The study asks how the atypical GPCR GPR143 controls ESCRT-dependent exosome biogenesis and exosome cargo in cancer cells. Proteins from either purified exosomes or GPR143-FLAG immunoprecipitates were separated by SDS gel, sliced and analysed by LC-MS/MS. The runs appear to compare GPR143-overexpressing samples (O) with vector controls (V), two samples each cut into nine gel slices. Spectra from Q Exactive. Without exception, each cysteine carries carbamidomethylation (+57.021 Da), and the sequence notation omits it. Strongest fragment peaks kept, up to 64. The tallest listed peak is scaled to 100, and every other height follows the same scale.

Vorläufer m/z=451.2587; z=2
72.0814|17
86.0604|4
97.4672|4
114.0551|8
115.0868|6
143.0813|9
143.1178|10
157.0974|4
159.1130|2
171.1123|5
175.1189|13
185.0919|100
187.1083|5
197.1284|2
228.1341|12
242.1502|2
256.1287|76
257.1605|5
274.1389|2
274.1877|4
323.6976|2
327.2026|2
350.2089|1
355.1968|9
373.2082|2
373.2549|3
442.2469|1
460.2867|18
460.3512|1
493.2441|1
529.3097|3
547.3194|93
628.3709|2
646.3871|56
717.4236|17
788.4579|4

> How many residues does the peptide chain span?
The peptide has 8 residues.

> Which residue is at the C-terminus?
Arginine, written R.

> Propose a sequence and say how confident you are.
(ac)-VNVSSVVR
Conf.: very high

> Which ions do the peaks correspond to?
{"imm. V": 72.0814, "internal-VS-CO": 159.1130, "y1+": 175.1189, "internal-VS": 187.1083, "a2+": 228.1341, "b2+": 256.1287, "y2-NH3+": 257.1605, "internal-VSS": 274.1389, "y2+": 274.1877, "y6++": 323.6976, "a3+": 327.2026, "b3+": 355.1968, "internal-VSSV": 373.2082, "y3+": 373.2549, "y4+": 460.2867, "y5-H2O+": 529.3097, "y5+": 547.3194, "y6-H2O+": 628.3709, "y6+": 646.3871}